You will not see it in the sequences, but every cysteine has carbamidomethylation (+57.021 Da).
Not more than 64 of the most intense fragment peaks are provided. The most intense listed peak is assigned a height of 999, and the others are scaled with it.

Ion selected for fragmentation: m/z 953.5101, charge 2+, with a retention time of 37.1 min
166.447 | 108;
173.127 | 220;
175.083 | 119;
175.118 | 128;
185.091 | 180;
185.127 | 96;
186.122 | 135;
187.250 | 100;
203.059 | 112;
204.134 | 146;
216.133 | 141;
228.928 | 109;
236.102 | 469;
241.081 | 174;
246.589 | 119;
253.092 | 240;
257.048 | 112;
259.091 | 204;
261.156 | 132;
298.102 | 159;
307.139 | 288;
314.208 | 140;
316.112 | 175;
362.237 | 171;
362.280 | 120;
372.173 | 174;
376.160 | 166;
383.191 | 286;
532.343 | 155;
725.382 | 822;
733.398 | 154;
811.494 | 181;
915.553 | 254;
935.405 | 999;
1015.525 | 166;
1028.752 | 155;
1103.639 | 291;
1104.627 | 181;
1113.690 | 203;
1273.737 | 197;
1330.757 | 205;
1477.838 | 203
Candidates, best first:
1. EEGIFGGISTGAALAAVSKK [highly likely, 90%]
PTMs: none
Monoisotopic mass: 1905.0207 Da
Precursor mass error: -7.9 ppm
Matched intensity: 25%
Cleavages seen: 9 of 19
Source protein: Cysteine synthase (Fjoh_4653, A5FAW7)
Protein positions: 255-274
Taxon: Flavobacterium johnsoniae
Precursor neutral mass: 1905.006 Da
Order taken from the database: G7-I8, S9-T10, G11-A15, A16-V17, S18-K20
Annotated peaks: b2-H2O (241.081) | b2 (259.091) | b3-H2O (298.102) | b3 (316.112) | y3 (362.237) | y5 (532.343) | y10 (915.553) | y12 (1103.639) | y14 (1273.737) | y15 (1330.757) | y16 (1477.838)

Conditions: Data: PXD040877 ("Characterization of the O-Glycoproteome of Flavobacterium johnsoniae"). The sample derives from Flavobacterium johnsoniae UW101. Sample conditions: strain: UW101; material: soluble fraction; extract: SDS-PAGE gel bands, trypsin digest. The digestion used trypsin. Run on Orbitrap Fusion Lumos.